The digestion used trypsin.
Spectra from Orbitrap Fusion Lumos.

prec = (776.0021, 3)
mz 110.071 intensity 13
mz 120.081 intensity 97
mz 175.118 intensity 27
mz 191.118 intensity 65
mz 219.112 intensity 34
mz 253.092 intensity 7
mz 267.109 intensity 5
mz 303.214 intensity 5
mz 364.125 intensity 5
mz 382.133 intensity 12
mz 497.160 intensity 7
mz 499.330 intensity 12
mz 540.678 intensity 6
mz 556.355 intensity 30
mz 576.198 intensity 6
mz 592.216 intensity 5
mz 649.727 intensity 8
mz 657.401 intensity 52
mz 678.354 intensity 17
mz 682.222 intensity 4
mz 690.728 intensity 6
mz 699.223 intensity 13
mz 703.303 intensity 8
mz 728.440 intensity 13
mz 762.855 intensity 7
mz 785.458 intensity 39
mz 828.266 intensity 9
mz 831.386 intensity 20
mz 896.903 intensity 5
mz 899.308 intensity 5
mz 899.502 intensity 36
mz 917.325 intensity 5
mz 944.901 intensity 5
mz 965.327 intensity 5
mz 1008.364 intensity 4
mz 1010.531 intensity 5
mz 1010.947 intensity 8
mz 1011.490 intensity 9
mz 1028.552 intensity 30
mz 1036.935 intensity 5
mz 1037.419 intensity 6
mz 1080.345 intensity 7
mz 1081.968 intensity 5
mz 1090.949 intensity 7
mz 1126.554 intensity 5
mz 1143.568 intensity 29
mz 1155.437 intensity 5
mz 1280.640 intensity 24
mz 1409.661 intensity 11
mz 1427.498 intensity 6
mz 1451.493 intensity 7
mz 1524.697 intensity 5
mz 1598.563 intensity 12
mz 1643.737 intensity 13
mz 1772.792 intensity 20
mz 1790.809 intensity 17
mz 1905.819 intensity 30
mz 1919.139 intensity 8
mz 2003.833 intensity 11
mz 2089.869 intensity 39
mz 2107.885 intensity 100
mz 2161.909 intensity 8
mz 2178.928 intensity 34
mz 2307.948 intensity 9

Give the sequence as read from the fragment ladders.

Precursor neutral mass is 2324.984 Da (m/z 776.0021, charge state 3+).

Here is the y series, read from the C-terminus and starting from water plus a proton (19.018):
y1 175.118: +156.100 = R
y2 303.214: +128.096 = K
y4 499.330: +196.116 = a gap that could be P + V
y5 556.355: +57.025 = G
y6 657.401: +101.046 = T
y7 728.440: +71.039 = A
y8 785.458: +57.018 = G
y9 899.502: +114.044 = N
y10 1028.552: +129.050 = E
y11 1143.568: +115.016 = D
y12 1280.640: +137.072 = H
y14 1524.697: +244.057 = a gap that could be D + E
y16 1790.809: +266.112 = a gap that could be E + H
y17 1905.819: +115.010 = D
y19 2107.885: +202.066 = a gap that could be A + M, or D + S
y20 2178.928: +71.043 = A
Between the last y ion and the whole peptide (MH+): 147.06 = F

Beginning at a proton (1.007), read the b ions from the N-terminus:
b2 219.112: +218.105 = a gap that could be A + F
b(n) 917.325: +698.213 = a stretch of undetermined residues
b(n) 1427.498: +510.173 = a stretch of undetermined residues
b(n) 1598.563: +171.065 = a gap that could be G + N

b 917.325 plus y 1524.697 differs from the neutral mass plus two protons by 115.02 = D
b 917.325 plus y 1280.640 differs from the neutral mass plus two protons by 129.03 = E

Result: FA(202.066 Da)D(266.112 Da)DEHDENGATG(196.116 Da)KR, incomplete where a mass is shown.

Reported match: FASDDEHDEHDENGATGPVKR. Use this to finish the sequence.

The gap of 202.066 is SD, calculated 202.059.
The gap of 266.112 is EH, calculated 266.102.
The gap of 196.116 is PV, calculated 196.121.
Its calculated mass is 2324.989 Da, and the precursor gives 2324.984.

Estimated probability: 99%
Fragment annotation: 175.118: y1; 303.214: y2; 499.330: y4; 556.355: y5; 657.401: y6; 728.440: y7; 785.458: y8; 899.502: y9; 1028.552: y10; 1143.568: y11; 1280.640: y12; 1409.661: y13; 1524.697: y14; 762.855: y14 2+; 831.386: y15 2+; 1790.809: y16; 1905.819: y17; 2107.885: y19; 703.303: y19 3+; 2178.928: y20; 219.112: b2; 917.325: b8; 592.216: b10 2+; 649.727: b11 2+; 1427.498: b12; 1598.563: b14; 1010.531: y10-H2O; 1126.554: y11-NH3; 1643.737: y15-H2O; 1772.792: y16-H2O; 944.901: y17-NH3 2+; 2003.833: y18-NH3; 2089.869: y19-H2O; 2161.909: y20-NH3; 899.308: b8-H2O; 191.118: a2; 253.092: internal HD; 267.109: internal EH; 364.125: internal DEH-H2O; 382.133: internal DEH; 497.160: internal DDEH; 110.071: imm(H); 120.081: imm(F)